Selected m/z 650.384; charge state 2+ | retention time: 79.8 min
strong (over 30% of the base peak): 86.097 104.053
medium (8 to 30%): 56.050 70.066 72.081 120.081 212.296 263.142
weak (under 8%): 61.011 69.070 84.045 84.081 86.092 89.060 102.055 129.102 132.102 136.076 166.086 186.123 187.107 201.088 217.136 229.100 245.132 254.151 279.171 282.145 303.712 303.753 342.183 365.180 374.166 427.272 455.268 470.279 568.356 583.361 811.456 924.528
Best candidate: KPMILPMLIMI (99%)
Modifications: none
Molecular formula: C61H110N12O12S3
Calculated monoisotopic mass: 1298.7528 Da
Matched intensity: 65%
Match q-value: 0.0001
Species: Fructobacillus tropaeoli
Order taken from the database: K1-I4, P6-M7
Annotation:
132.102	y1
263.142	y2
470.279	b4
583.361	b5
811.456	b7
245.132	y2-H2O
229.100	internal PM
342.183	internal PMI
455.268	internal PMIL
70.066	immonium P
84.081	immonium K-NH3
86.097	immonium L/I
104.053	immonium M

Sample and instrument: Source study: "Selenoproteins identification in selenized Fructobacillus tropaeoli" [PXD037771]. Organism: Fructobacillus tropaeoli. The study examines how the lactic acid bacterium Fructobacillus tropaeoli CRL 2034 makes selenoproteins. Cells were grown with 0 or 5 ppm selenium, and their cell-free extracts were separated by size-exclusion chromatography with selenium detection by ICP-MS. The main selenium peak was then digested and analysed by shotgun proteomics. Sample conditions: strain: CRL 2034; material: cell-free extract; medium: MRSf; time: 24 h growth; extract: size-exclusion chromatography selenium peak fraction, trypsin digest. Proteins were cut into peptides with trypsin. Mass spectrometer: Q Exactive HF. Fragmentation method: HCD.